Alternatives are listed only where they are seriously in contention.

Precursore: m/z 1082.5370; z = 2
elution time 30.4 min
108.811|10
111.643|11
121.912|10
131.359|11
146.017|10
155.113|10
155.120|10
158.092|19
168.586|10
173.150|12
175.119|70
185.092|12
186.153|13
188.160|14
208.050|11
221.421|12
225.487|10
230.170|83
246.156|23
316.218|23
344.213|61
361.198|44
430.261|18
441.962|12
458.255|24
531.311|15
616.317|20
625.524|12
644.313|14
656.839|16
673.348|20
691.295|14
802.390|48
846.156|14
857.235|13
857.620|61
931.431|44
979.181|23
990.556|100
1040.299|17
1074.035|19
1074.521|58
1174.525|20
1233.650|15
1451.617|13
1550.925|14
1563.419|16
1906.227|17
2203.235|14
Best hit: (+229.16)-NNTNEEAGDGTTTATVLAR, good
Mods: a TMT 6/10/11-plex tag on the N-terminus; Chemical formula: C84[13C]4H147N26[15N]O36; Cleavages seen: 8 of 18; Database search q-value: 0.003; Measured neutral mass: 2163.059 Da; Cleavage: one end was not made by the enzyme; Order not fixed by the main ion series: T3-N4, A7-D9, G10-L17
Ions assigned:
175.12 → y1
246.16 → y2
990.56 → y10
1233.65 → y13
344.21 → b1
458.26 → b2
673.35 → b4
802.39 → b5
931.43 → b6
1174.53 → b9
158.09 → y1-17
316.22 → a1
430.26 → a2
531.31 → a3
1074.04 → precursor-17^2
230.17 → tag ion

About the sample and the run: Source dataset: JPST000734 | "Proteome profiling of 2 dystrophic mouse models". Organism of origin: Mus musculus. Sample details: strain: C57BL/6 background; material: tibialis anterior muscle; health: mixed: healthy and Duchenne muscular dystrophy models; time: 80 weeks of age; multiplexed genotypes: wild type, mdx, mdx52 (3 mice each); fraction: IEF fraction 22. Digestion: trypsin. These are HCD spectra acquired on Q Exactive.